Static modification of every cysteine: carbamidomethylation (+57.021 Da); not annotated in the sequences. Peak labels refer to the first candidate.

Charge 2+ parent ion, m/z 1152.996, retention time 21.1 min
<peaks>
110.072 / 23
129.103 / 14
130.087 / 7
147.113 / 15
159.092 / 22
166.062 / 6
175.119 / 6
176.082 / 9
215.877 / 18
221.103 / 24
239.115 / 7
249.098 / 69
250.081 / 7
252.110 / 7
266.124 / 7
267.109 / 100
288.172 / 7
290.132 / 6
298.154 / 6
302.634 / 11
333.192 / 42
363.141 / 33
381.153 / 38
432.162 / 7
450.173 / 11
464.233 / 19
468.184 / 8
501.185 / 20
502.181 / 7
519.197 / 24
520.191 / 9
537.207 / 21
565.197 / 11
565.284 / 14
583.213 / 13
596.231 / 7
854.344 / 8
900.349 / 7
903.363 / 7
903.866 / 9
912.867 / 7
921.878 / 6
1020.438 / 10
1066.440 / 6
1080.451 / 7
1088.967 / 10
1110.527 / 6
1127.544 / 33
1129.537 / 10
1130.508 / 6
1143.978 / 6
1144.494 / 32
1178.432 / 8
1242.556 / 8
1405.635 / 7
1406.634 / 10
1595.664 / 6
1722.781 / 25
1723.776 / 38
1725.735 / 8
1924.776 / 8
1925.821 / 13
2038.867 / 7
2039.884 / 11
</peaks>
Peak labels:
147.113,y1
333.192,y2
464.233,y3
565.284,y4
1127.544,y8
1405.635,y10
1722.781,y13
2038.867,y16
267.109,b2
381.153,b3
468.184,b4
583.213,b5
900.349,b8
1178.432,b10
129.103,y1-18
130.087,y1-17
1110.527,y8-17
249.098,b2-18
363.141,b3-18
450.173,b4-18
565.197,b5-18
912.867,b15-17^2
239.115,a2
1143.978,parent-18^2
252.110,int(HN)
110.072,immonium H
159.092,immonium W
1406.634,y10 isotope
1723.776,y13 isotope
2039.884,y16 isotope
Sequence: EHNSS[Formyl]PGYYDGRYWTMWK (fairly high)
PTMs: formylation on S5 | Calculated mass: 2303.9695 Da | Intensity explained: 64% | Cleavages seen: 10 of 17 | Neutral mass: 2303.977 Da

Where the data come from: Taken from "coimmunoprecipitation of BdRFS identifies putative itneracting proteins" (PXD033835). Biological source: Brachypodium distachyon. The sample: material: leaf; health: healthy; extract: co-immunoprecipitation eluate, in-gel trypsin digest. Protein cleavage by trypsin. Setup: Q Exactive HF, HCD.